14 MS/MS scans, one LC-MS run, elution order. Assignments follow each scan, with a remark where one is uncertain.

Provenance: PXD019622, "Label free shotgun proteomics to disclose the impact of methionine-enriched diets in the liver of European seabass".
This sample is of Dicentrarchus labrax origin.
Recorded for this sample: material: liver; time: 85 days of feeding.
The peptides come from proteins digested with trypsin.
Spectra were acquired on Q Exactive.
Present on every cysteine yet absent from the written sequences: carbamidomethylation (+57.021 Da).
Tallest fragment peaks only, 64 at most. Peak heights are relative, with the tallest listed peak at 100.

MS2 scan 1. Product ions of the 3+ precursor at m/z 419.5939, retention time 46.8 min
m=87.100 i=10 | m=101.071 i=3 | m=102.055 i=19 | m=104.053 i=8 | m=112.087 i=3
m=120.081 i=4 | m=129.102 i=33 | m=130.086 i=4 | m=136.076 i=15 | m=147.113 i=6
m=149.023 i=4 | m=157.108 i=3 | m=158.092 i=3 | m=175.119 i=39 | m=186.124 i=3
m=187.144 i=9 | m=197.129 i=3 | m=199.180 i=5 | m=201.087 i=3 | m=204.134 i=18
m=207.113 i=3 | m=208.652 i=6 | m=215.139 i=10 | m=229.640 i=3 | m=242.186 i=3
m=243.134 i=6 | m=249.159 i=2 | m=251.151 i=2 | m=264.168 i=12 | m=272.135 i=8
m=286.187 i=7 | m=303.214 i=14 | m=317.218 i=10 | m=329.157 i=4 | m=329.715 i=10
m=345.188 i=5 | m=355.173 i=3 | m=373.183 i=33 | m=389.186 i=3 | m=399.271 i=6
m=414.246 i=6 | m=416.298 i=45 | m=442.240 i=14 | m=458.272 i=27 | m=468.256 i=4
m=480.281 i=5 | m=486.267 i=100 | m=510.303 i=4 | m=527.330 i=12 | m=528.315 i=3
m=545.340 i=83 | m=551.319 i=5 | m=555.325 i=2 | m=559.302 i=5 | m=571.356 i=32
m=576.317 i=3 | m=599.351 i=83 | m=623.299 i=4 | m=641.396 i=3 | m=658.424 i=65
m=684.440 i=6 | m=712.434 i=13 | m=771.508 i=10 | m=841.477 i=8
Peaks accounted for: y1 = 175.119, y2 = 303.214, y3 = 416.298, y3^2 = 208.652, y4 = 545.340, y5 = 658.424, y5^2 = 329.715, y6 = 771.508, b2 = 242.186, y1-H2O = 157.108, y1-NH3 = 158.092, y2-NH3 = 286.187, y3-NH3 = 399.271, y4-H2O = 527.330, y4-NH3 = 528.315, y4-H2O^2 = 264.168, y5-NH3 = 641.396, imm(E) = 102.055, imm(R-NH3) = 112.087
Match: LKNELLEIKR selected as M+1 - 0.90
Order taken from the database: L1-K2, N3-E4
Apparently also in the isolation window: MKEIAEAYLGK/3 at m/z 418.22, with y1 = 147.113, y2 = 204.134, y3 = 317.218, b3 = 389.186, y4 = 480.281, y5 = 551.319

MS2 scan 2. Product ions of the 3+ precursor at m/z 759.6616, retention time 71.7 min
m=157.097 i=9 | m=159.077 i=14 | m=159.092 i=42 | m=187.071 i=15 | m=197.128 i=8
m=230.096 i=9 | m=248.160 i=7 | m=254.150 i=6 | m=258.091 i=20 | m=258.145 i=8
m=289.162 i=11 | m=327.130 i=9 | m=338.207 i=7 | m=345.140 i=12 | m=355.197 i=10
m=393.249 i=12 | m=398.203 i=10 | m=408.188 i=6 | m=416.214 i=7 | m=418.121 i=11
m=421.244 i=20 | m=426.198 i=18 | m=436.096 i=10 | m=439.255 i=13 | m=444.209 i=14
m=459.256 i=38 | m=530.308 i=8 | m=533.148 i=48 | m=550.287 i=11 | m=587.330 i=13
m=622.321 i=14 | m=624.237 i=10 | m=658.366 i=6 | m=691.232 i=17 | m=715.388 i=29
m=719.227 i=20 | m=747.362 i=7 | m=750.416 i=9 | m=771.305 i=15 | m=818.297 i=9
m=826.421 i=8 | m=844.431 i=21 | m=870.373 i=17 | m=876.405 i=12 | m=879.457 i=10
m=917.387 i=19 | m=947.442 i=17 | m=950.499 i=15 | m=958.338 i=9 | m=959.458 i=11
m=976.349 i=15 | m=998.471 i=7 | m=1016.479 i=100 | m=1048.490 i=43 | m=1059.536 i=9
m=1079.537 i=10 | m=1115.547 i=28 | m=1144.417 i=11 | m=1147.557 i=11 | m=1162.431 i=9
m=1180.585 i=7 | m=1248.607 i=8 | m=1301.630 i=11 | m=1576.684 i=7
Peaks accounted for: none
Match: no reliable match

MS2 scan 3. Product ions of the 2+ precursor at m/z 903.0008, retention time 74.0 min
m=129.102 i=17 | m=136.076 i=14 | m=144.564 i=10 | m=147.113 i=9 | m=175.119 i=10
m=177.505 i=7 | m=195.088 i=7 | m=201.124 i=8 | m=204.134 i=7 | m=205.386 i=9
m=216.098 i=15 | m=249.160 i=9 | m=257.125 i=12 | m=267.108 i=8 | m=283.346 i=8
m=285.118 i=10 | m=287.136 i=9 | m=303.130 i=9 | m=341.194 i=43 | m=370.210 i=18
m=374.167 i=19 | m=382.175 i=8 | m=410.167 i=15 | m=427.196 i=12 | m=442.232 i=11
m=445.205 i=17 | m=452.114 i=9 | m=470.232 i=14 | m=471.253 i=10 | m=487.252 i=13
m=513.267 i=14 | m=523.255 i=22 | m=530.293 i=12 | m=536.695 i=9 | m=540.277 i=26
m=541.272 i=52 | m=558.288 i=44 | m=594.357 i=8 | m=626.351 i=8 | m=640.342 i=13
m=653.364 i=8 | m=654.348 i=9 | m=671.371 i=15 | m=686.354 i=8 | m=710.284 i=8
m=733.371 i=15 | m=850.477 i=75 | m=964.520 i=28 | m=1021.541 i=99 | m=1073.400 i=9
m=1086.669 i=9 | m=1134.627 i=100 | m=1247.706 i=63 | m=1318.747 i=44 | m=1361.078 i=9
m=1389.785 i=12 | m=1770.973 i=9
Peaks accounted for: none
Match: unidentified

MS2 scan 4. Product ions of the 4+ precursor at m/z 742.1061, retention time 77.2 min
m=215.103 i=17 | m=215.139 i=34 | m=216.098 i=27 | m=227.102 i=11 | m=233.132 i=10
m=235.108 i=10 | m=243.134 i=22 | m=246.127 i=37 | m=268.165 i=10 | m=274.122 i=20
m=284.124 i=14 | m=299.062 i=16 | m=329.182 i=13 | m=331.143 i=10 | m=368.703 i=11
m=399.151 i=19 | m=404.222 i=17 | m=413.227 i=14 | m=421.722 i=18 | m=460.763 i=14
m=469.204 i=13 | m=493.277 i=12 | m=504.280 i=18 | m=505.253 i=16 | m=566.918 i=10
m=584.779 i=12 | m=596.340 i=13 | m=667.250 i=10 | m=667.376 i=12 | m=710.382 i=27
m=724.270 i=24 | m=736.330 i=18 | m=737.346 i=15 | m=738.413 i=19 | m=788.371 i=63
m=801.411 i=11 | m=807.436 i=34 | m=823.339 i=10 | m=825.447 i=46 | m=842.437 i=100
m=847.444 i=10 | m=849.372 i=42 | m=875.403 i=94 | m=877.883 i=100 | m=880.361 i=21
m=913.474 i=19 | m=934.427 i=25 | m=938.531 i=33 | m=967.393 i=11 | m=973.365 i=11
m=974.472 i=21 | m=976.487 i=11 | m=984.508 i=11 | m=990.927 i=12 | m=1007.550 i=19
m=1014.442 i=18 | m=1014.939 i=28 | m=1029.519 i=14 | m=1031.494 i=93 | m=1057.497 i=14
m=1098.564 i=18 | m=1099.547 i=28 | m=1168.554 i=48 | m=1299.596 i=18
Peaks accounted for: none
Match: none found
Some peaks fit a peptide that may have been co-isolated: SQLTGTVNVEVDAAPQQDLNK/3 at m/z 743.05, with b2 = 216.098, b3 = 329.182, b8 = 801.411, y7 = 842.437, y8 = 913.474, y9 = 984.508, b10 = 1029.519

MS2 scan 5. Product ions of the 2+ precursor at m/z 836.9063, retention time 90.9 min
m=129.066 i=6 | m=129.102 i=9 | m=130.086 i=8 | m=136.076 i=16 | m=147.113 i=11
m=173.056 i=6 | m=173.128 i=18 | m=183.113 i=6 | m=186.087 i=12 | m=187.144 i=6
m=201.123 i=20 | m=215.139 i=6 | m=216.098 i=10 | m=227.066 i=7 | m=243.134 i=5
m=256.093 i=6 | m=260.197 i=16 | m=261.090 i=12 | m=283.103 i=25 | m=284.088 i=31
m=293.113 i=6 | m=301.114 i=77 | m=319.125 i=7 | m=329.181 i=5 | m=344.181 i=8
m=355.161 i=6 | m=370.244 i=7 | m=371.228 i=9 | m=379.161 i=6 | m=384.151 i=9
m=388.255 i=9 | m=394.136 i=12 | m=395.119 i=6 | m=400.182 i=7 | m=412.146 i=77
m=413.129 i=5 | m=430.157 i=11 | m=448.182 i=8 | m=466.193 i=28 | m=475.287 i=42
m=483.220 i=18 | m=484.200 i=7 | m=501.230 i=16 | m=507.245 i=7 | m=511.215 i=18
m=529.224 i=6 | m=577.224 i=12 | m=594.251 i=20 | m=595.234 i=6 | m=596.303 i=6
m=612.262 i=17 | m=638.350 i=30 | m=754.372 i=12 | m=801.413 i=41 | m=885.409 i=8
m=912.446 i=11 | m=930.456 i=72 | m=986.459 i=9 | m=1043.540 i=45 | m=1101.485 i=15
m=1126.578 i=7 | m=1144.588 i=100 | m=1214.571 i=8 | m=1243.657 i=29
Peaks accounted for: none
Match: unknown
Some peaks fit a peptide that may have been co-isolated: TVMEIDTMGTFNTSK/2 at m/z 837.89, with y1 = 147.113, b2 = 201.123, y5 = 596.303, y7 = 754.372, y8 = 885.409, y9 = 986.459, y10 = 1101.485, y11 = 1214.571

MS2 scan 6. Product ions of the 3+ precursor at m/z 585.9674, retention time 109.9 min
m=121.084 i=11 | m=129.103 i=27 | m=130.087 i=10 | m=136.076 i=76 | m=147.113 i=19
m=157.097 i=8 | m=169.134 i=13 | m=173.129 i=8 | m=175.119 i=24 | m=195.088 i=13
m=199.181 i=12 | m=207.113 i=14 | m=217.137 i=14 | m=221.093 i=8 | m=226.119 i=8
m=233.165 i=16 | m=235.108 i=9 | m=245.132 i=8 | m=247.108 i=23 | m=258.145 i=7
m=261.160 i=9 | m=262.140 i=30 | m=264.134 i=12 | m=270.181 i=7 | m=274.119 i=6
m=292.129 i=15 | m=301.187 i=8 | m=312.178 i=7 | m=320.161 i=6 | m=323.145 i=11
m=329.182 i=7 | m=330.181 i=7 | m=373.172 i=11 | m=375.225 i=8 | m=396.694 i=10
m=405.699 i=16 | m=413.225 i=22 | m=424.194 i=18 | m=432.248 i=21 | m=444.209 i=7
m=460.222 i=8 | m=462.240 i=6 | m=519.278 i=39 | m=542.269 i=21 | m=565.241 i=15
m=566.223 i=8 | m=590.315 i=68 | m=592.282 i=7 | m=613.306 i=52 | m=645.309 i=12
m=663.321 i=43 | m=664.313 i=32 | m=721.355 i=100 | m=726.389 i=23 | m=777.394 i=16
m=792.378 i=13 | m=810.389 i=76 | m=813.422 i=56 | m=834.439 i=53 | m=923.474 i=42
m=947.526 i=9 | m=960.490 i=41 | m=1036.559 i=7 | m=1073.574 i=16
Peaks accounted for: none
Match: not identified

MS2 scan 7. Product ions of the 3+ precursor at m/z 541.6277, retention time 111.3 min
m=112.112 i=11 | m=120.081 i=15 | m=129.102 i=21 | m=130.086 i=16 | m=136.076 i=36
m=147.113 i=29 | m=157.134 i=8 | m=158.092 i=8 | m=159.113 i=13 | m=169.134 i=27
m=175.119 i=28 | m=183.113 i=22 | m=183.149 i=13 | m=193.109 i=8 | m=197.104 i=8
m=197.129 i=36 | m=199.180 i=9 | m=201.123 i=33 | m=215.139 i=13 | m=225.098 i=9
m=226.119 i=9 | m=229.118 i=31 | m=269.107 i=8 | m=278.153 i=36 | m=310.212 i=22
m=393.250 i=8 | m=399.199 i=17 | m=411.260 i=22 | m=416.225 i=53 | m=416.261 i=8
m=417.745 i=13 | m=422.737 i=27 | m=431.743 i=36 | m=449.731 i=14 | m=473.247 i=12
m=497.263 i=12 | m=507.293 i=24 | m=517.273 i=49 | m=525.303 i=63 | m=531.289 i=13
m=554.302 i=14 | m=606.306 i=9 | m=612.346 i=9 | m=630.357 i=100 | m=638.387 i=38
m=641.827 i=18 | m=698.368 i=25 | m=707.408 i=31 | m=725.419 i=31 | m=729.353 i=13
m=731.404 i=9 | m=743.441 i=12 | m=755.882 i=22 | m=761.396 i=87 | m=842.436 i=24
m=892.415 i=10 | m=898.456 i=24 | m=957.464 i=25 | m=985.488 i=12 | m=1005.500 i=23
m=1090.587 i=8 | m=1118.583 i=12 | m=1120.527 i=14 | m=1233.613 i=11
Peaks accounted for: none
Match: no reliable match

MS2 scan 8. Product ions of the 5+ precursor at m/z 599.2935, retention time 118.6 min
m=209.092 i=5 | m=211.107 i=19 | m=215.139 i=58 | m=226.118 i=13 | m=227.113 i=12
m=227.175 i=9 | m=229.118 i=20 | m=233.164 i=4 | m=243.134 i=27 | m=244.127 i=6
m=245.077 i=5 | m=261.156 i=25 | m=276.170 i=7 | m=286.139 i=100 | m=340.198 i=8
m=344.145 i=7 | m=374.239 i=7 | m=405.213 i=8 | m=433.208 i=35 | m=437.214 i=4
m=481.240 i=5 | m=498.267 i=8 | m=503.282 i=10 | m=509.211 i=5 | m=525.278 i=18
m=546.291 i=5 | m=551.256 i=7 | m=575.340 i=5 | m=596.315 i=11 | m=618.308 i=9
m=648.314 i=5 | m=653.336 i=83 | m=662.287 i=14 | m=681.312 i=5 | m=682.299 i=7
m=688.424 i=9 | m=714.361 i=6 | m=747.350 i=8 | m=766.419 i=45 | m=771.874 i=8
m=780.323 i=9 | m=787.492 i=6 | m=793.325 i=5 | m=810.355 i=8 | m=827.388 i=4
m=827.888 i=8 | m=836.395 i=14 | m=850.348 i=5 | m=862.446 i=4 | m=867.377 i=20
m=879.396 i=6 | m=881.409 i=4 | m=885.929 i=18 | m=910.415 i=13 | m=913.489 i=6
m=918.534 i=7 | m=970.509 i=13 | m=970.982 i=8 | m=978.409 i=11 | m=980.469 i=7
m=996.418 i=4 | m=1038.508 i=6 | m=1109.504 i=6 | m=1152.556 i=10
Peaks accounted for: none
Match: no peptide assigned

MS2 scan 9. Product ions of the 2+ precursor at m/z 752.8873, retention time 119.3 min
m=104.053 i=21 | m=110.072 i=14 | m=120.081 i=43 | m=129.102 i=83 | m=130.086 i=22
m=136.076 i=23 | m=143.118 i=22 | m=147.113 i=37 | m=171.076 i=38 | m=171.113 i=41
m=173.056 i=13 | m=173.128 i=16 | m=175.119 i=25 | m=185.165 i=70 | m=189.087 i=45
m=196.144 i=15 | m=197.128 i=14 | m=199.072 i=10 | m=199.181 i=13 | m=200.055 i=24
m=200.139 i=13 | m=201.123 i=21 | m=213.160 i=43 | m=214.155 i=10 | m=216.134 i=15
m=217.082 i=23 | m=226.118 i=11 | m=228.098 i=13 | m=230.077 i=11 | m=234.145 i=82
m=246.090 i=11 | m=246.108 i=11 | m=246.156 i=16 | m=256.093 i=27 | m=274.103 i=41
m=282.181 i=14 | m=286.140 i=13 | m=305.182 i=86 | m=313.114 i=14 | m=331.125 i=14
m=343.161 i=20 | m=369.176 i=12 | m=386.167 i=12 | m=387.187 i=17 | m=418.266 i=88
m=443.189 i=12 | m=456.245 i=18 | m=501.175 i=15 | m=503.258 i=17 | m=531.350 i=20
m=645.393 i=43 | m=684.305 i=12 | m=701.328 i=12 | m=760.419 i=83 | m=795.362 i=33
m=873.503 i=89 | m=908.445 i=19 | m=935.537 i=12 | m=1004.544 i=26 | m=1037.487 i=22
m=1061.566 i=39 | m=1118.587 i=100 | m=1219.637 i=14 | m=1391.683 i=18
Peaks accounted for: none
Match: not identified

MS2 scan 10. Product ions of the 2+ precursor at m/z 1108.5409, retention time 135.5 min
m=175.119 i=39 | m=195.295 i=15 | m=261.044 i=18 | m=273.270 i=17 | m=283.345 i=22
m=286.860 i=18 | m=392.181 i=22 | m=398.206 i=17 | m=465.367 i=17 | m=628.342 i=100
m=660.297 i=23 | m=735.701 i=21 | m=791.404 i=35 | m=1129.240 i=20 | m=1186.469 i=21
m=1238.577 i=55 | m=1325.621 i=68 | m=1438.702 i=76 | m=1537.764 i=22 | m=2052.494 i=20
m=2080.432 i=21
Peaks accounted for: none
Match: no confident match

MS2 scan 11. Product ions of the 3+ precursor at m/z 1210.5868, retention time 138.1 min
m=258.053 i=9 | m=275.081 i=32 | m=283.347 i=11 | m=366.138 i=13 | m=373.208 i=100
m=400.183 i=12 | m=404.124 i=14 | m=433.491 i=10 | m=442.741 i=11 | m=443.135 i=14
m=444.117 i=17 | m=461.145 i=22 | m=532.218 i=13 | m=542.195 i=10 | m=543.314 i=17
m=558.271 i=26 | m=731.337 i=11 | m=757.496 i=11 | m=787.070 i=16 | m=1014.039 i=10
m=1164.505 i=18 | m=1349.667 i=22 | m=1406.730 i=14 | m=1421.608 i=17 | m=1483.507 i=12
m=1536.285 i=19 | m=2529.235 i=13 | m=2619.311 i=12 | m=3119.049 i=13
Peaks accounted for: y3 = 373.208, y5 = 543.314, y10 = 1164.505, y12 = 1421.608, b2 = 275.081, b3 = 404.124, b4 = 461.145, b2-NH3 = 258.053, b4-H2O = 443.135, b4-NH3 = 444.117, int NEGV = 400.183
Match: CNEGVFLLTTSPRPVVVEPLEQFDDEDGLPEK - 0.60

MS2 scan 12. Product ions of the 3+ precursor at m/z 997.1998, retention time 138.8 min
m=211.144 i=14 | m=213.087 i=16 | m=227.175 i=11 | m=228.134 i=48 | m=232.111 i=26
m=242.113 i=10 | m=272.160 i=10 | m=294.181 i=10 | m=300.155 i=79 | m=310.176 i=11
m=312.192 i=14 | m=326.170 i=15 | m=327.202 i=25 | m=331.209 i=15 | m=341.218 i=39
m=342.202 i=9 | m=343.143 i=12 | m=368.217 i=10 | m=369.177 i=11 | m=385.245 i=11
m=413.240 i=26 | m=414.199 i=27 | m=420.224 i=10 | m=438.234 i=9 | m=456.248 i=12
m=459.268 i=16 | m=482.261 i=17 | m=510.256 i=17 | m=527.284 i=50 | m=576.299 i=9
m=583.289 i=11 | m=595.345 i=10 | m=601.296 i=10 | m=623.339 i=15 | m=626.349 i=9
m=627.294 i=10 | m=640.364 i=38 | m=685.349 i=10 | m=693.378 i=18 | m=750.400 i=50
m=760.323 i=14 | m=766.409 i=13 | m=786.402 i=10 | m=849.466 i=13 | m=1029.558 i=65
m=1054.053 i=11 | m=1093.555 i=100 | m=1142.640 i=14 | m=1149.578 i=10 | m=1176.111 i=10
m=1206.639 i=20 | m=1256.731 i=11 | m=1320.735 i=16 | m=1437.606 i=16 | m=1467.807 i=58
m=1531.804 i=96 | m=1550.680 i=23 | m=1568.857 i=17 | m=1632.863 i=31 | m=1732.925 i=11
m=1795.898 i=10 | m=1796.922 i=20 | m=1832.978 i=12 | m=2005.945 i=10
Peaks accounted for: none
Match: no reliable match

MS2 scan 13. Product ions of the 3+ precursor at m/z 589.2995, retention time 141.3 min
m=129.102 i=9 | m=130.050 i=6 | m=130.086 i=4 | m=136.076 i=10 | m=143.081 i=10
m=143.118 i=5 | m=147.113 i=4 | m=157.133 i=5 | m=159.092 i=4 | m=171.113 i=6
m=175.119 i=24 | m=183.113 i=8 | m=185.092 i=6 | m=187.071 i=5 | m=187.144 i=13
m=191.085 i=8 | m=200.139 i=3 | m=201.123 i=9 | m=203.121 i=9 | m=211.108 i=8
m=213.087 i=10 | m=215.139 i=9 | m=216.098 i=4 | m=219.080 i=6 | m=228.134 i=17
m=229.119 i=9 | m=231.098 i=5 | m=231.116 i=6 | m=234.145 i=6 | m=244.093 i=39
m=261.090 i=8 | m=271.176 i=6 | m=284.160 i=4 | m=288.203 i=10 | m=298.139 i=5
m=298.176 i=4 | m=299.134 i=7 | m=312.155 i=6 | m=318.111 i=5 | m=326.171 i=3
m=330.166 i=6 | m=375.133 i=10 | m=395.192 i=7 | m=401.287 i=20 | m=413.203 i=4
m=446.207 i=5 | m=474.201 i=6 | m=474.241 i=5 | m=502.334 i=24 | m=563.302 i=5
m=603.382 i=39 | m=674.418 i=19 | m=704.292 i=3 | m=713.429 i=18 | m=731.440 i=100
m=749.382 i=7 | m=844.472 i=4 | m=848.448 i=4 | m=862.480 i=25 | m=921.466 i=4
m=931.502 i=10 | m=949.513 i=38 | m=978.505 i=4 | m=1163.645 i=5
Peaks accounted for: none
Match: unassigned

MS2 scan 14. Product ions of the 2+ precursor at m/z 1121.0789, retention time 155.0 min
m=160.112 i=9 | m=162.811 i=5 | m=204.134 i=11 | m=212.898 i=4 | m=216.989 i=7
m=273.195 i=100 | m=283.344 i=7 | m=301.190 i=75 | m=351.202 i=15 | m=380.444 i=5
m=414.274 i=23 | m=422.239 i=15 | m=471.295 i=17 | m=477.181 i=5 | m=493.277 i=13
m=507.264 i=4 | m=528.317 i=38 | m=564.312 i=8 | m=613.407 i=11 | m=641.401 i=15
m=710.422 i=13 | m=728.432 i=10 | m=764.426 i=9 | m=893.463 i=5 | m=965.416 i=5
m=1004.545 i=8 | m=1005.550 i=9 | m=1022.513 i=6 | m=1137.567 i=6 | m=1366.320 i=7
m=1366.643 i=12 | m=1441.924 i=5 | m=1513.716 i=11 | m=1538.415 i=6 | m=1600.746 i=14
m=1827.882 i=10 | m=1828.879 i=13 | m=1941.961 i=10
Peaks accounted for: y3 = 301.190, y4 = 414.274, b16 = 1827.882, b16+i = 1828.879
Match: MPAPHCPRPDALPHHLLGPK - 0.55